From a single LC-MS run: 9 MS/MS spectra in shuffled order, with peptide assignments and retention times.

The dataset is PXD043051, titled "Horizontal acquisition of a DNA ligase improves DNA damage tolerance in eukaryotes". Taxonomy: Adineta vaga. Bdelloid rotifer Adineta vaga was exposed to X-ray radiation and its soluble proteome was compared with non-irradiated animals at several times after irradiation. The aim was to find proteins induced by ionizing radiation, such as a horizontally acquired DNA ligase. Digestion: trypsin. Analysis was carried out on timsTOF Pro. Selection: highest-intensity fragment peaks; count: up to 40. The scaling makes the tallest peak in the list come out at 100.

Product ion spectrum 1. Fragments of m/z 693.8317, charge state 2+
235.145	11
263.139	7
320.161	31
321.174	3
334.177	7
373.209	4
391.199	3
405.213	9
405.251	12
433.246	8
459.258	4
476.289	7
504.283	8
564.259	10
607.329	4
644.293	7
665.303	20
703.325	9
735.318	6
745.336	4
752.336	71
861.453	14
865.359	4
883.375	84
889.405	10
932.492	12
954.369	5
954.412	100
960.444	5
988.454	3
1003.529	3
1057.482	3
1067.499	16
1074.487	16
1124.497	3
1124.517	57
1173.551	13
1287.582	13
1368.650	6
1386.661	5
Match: VYGLAMSTC(cam)TQR
ID confidence: almost certain
Peak annotations:
235.145	11	a2
263.139	7	b2
320.161	31	b3
321.174	3	?
334.177	7	internal-YGL
373.209	4	?
391.199	3	?
405.213	9	internal-YGLA
405.251	12	a4
433.246	8	b4
459.258	4	?
476.289	7	a5
504.283	8	b5
564.259	10	y4
607.329	4	?
644.293	7	y11++
665.303	20	y5
703.325	9	?
735.318	6	y6-NH3
745.336	4	?
752.336	71	y6
861.453	14	?
865.359	4	y7-H2O
883.375	84	y7
889.405	10	?
932.492	12	?
954.369	5	?
954.412	100	y8
960.444	5	?
988.454	3	?
1003.529	3	?
1057.482	3	?
1067.499	16	y9
1074.487	16	?
1124.497	3	?
1124.517	57	y10
1173.551	13	?
1287.582	13	y11
1368.650	6	?
1386.661	5	prec
Probably co-isolated: TIVNAWSNEPEK, 2+, precursor 694.35. Ions: 373.209 is y3, 703.325 is y6, 889.405 is y7, 960.444 is y8, 1074.487 is y9, 1173.551 is y10
Eluted at 36.8 min

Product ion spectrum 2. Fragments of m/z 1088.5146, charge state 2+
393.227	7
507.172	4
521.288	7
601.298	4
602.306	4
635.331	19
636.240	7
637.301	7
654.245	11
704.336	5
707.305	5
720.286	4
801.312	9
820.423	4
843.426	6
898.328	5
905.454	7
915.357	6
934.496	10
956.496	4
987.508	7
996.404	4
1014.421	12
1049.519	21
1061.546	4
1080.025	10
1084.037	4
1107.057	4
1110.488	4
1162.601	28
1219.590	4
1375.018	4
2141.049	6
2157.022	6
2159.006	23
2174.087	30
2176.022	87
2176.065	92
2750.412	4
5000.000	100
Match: FFDDEFNVIDWLNQAFR
ID confidence: almost certain
Peak annotations:
393.227	7	y3
507.172	4	internal-FDDE
521.288	7	y4
601.298	4	?
602.306	4	?
635.331	19	y5
636.240	7	b5-H2O
637.301	7	?
654.245	11	b5
704.336	5	?
707.305	5	?
720.286	4	?
801.312	9	b6
820.423	4	?
843.426	6	?
898.328	5	b7-NH3
905.454	7	?
915.357	6	b7
934.496	10	y7
956.496	4	?
987.508	7	?
996.404	4	?
1014.421	12	b8
1049.519	21	y8
1061.546	4	?
1080.025	10	?
1084.037	4	?
1107.057	4	?
1110.488	4	b9-NH3
1162.601	28	y9
1219.590	4	?
1375.018	4	?
2141.049	6	?
2157.022	6	?
2159.006	23	?
2174.087	30	?
2176.022	87	prec
2176.065	92	?
2750.412	4	?
5000.000	100	?
Eluted at 101.9 min

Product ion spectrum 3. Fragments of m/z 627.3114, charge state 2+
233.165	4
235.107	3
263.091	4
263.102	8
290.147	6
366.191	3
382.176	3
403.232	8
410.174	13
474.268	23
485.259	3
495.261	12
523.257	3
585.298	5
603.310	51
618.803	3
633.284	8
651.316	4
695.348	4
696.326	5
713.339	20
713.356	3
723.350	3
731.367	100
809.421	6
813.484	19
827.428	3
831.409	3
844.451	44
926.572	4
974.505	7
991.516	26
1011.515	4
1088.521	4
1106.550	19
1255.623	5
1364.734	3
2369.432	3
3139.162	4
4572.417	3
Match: FDFLQEAIDR
ID confidence: almost certain
Peak annotations:
233.165	4	?
235.107	3	a2
263.091	4	?
263.102	8	b2
290.147	6	y2
366.191	3	y6++
382.176	3	a3
403.232	8	y3
410.174	13	b3
474.268	23	y4
485.259	3	?
495.261	12	a4
523.257	3	b4
585.298	5	y5-H2O
603.310	51	y5
618.803	3	prec-NH3++
633.284	8	?
651.316	4	b5
695.348	4	?
696.326	5	?
713.339	20	?
713.356	3	y6-H2O
723.350	3	?
731.367	100	y6
809.421	6	?
813.484	19	?
827.428	3	y7-NH3
831.409	3	?
844.451	44	y7
926.572	4	?
974.505	7	y8-NH3
991.516	26	y8
1011.515	4	?
1088.521	4	y9-H2O
1106.550	19	y9
1255.623	5	?
1364.734	3	?
2369.432	3	?
3139.162	4	?
4572.417	3	?
Eluted at 70.7 min

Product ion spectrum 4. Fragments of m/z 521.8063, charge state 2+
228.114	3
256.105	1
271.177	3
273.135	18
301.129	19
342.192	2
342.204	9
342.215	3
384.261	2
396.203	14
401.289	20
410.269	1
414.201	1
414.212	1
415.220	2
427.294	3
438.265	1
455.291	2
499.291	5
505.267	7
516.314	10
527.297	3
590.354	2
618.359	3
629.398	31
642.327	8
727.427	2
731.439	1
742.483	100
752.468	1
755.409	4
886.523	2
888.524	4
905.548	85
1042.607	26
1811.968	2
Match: HYLLDLLR
ID confidence: almost certain
Peak annotations:
228.114	3	?
256.105	1	?
271.177	3	y2-NH3
273.135	18	a2
301.129	19	b2
342.192	2	?
342.204	9	internal-LLD
342.215	3	?
384.261	2	y3-NH3
396.203	14	b3-H2O
401.289	20	y3
410.269	1	?
414.201	1	?
414.212	1	b3
415.220	2	?
427.294	3	?
438.265	1	?
455.291	2	?
499.291	5	y4-NH3
505.267	7	internal-YLLD
516.314	10	y4
527.297	3	b4
590.354	2	?
618.359	3	?
629.398	31	y5
642.327	8	b5
727.427	2	?
731.439	1	?
742.483	100	y6
752.468	1	?
755.409	4	b6
886.523	2	?
888.524	4	y7-NH3
905.548	85	y7
1042.607	26	prec
1811.968	2	?
Eluted at 63.9 min

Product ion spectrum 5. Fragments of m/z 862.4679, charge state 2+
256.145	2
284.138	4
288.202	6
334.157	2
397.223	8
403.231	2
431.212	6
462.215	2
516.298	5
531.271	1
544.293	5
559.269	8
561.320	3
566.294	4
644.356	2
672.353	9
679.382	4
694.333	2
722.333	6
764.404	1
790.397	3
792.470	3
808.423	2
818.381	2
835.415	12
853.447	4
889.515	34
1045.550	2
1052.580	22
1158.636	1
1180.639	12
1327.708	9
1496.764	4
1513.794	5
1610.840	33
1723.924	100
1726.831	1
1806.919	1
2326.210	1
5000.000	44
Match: IPWFQYPILYDIR
ID confidence: almost certain
Peak annotations:
256.145	2	internal-PW-CO
284.138	4	internal-PW
288.202	6	y2
334.157	2	internal-WF
397.223	8	b3
403.231	2	y3
431.212	6	internal-PWF
462.215	2	internal-WFQ
516.298	5	a4
531.271	1	?
544.293	5	b4
559.269	8	internal-PWFQ
561.320	3	?
566.294	4	y4
644.356	2	a5
672.353	9	b5
679.382	4	y5
694.333	2	?
722.333	6	internal-PWFQY
764.404	1	?
790.397	3	?
792.470	3	y6
808.423	2	?
818.381	2	b6-NH3
835.415	12	b6
853.447	4	?
889.515	34	y7
1045.550	2	b8
1052.580	22	y8
1158.636	1	b9
1180.639	12	y9
1327.708	9	y10
1496.764	4	y11-NH3
1513.794	5	y11
1610.840	33	y12
1723.924	100	prec
1726.831	1	?
1806.919	1	?
2326.210	1	?
5000.000	44	?
Eluted at 94.8 min

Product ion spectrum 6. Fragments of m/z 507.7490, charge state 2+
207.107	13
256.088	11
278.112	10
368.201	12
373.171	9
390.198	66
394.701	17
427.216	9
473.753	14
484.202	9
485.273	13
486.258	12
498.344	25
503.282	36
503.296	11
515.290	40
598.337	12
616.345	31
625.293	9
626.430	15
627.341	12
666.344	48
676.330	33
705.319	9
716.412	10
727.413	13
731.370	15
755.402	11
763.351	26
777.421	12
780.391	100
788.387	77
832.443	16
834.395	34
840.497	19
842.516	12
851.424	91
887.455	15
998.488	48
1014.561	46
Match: YANYLNEK
ID confidence: almost certain
Peak annotations:
207.107	13	?
256.088	11	?
278.112	10	internal-NY
368.201	12	?
373.171	9	y3-NH3
390.198	66	y3
394.701	17	?
427.216	9	?
473.753	14	?
484.202	9	?
485.273	13	y4-H2O
486.258	12	y4-NH3
498.344	25	?
503.282	36	y4
503.296	11	?
515.290	40	?
598.337	12	?
616.345	31	?
625.293	9	b5
626.430	15	?
627.341	12	?
666.344	48	y5
676.330	33	?
705.319	9	?
716.412	10	?
727.413	13	?
731.370	15	?
755.402	11	?
763.351	26	?
777.421	12	?
780.391	100	y6
788.387	77	?
832.443	16	?
834.395	34	y7-NH3
840.497	19	?
842.516	12	?
851.424	91	y7
887.455	15	?
998.488	48	?
1014.561	46	?
Eluted at 20.3 min

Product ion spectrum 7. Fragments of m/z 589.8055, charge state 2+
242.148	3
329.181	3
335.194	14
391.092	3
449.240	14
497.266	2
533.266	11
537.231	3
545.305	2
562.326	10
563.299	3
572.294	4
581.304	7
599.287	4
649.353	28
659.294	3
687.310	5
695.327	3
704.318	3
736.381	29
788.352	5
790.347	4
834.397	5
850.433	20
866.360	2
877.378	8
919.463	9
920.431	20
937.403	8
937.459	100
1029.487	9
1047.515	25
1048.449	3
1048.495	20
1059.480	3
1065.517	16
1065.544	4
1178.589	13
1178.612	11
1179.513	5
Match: IQSNSSINTSK
ID confidence: almost certain
Peak annotations:
242.148	3	b2
329.181	3	b3
335.194	14	y3
391.092	3	?
449.240	14	y4
497.266	2	?
533.266	11	y10++
537.231	3	?
545.305	2	?
562.326	10	y5
563.299	3	?
572.294	4	?
581.304	7	?
599.287	4	b6-H2O
649.353	28	y6
659.294	3	?
687.310	5	?
695.327	3	?
704.318	3	?
736.381	29	y7
788.352	5	?
790.347	4	?
834.397	5	?
850.433	20	y8
866.360	2	?
877.378	8	?
919.463	9	y9-H2O
920.431	20	y9-NH3
937.403	8	?
937.459	100	y9
1029.487	9	?
1047.515	25	y10-H2O
1048.449	3	?
1048.495	20	y10-NH3
1059.480	3	?
1065.517	16	y10
1065.544	4	?
1178.589	13	?
1178.612	11	?
1179.513	5	?
Eluted at 6.4 min

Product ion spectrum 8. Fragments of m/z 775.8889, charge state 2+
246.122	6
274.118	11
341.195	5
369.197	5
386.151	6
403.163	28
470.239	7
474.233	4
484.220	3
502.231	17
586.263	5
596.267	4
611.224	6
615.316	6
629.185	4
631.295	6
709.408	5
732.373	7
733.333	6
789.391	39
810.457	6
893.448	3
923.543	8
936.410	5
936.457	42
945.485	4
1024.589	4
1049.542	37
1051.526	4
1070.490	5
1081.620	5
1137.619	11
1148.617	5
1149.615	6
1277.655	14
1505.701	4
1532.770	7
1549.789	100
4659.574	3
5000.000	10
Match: SWEVLFGYVEHGK
ID confidence: almost certain
Peak annotations:
246.122	6	a2
274.118	11	b2
341.195	5	y3
369.197	5	?
386.151	6	?
403.163	28	b3
470.239	7	y4
474.233	4	a4
484.220	3	b4-H2O
502.231	17	b4
586.263	5	?
596.267	4	?
611.224	6	?
615.316	6	b5
629.185	4	?
631.295	6	?
709.408	5	?
732.373	7	y6
733.333	6	?
789.391	39	y7
810.457	6	?
893.448	3	?
923.543	8	?
936.410	5	?
936.457	42	y8
945.485	4	?
1024.589	4	?
1049.542	37	y9
1051.526	4	?
1070.490	5	?
1081.620	5	?
1137.619	11	?
1148.617	5	y10
1149.615	6	y10 M+1
1277.655	14	y11
1505.701	4	?
1532.770	7	?
1549.789	100	?
4659.574	3	?
5000.000	10	?
Eluted at 71.9 min

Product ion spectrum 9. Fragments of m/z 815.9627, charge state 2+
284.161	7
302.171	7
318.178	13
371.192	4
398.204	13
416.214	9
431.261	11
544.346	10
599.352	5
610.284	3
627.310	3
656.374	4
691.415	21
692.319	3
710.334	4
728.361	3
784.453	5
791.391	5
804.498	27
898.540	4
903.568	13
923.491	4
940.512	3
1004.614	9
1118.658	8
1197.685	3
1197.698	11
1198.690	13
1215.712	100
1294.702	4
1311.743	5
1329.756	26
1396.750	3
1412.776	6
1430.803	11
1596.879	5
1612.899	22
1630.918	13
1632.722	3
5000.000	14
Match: SLTNPNTVIFLIGNK
ID confidence: almost certain
Peak annotations:
284.161	7	b3-H2O
302.171	7	b3
318.178	13	y3
371.192	4	?
398.204	13	b4-H2O
416.214	9	b4
431.261	11	y4
544.346	10	y5
599.352	5	y11-H2O++
610.284	3	b6-NH3
627.310	3	b6
656.374	4	y12-H2O++
691.415	21	y6
692.319	3	?
710.334	4	?
728.361	3	b7
784.453	5	?
791.391	5	?
804.498	27	y7
898.540	4	?
903.568	13	y8
923.491	4	b9-NH3
940.512	3	b9
1004.614	9	y9
1118.658	8	y10
1197.685	3	?
1197.698	11	y11-H2O
1198.690	13	y11-NH3
1215.712	100	y11
1294.702	4	?
1311.743	5	y12-H2O
1329.756	26	y12
1396.750	3	?
1412.776	6	?
1430.803	11	y13
1596.879	5	?
1612.899	22	?
1630.918	13	prec
1632.722	3	?
5000.000	14	?
Eluted at 75.0 min